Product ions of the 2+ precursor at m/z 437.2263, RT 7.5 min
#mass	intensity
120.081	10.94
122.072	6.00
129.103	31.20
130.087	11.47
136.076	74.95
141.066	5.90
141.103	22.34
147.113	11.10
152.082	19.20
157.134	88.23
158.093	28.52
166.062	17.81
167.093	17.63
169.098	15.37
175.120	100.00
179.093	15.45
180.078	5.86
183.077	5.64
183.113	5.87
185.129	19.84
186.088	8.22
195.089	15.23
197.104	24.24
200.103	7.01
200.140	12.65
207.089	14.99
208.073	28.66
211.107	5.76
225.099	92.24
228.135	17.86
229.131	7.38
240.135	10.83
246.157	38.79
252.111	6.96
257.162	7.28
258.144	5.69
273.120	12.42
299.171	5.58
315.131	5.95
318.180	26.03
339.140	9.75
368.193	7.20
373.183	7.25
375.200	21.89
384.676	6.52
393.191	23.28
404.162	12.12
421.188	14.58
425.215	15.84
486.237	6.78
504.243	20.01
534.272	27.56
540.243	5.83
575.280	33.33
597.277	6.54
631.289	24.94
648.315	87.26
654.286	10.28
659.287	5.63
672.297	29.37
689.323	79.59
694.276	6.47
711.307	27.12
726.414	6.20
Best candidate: ALNAEEAR
Reliability: 0.99
Molecular formula: C35H60N12O14
Calculated mass: 872.4352 Da
Mass error: +3.3 ppm
Backbone bonds with an ion: 6 of 7
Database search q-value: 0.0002
From protein: Pre-mRNA-splicing factor SLU7 (SLU7, O95391)
Organism: Homo sapiens
Order not shown by the fragments: A1-L2
Annotation:
157.134 a2+
158.093 y1-NH3+
175.120 y1+
185.129 b2+
229.131 y2-NH3+
246.157 y2+
299.171 b3+
315.131 internal-NAE
375.200 y3+
393.191 y7-NH3++
486.237 y4-H2O+
504.243 y4+
575.280 y5+
672.297 y6-NH3+
689.323 y6+

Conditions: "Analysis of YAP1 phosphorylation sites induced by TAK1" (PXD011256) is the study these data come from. Organism(s): Homo sapiens. Sample details: strain: HEK293T; material: cells; genotype: Flag-YAP with HA-TAK1 overexpression; extract: anti-Flag immunoprecipitate (YAP). enzyme=trypsin. Measured on LTQ Orbitrap Elite (HCD).